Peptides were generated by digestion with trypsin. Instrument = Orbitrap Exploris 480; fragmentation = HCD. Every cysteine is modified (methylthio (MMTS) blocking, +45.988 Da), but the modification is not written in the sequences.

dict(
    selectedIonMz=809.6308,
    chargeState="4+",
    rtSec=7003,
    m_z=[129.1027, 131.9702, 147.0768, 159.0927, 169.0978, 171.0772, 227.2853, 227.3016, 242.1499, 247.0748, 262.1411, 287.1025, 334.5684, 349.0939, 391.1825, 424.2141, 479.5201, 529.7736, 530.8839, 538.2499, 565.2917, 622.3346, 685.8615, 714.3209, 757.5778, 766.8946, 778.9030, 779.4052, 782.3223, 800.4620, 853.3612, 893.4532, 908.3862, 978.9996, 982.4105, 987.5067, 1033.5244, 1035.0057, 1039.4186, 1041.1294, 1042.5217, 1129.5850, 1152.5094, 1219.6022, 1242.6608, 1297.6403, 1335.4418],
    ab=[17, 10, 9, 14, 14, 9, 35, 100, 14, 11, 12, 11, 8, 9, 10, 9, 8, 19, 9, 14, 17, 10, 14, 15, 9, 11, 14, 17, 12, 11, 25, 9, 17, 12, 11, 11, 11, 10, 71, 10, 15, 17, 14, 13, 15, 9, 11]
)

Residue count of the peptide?
Number of residues: 28.

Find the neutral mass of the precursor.
Mass (neutral) 3234.494 Da, computed as (m/z − 1.00728) × 4.

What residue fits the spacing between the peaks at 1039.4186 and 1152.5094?
The peaks are 113.0908 apart, matching leucine or isoleucine (L/I) with residue mass 113.0841.

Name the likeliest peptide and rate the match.
KKVEDSIEEAIQWLDGNQLGEADEFEDK (very likely)

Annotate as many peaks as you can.
  129.10 b2^2
  159.09 immonium W
  242.15 internal-IQ
  262.14 y2
  391.18 y3
  529.77 b9^2
  538.25 y4
  565.29 b10^2
  685.86 b12^2
  778.90 b13^2
  779.41 b13^2+i
  782.32 y6
  853.36 y7
  982.41 y8
  1033.52 b18-18^2
  1039.42 y9
  1042.52 b18^2
  1129.59 b10
  1152.51 y10
  1242.66 b11

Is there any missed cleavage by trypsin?
No cut occurred after K1 and K2, so the count is 2.

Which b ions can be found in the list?
b2, b9, b10, b11, b12, b13 and b18.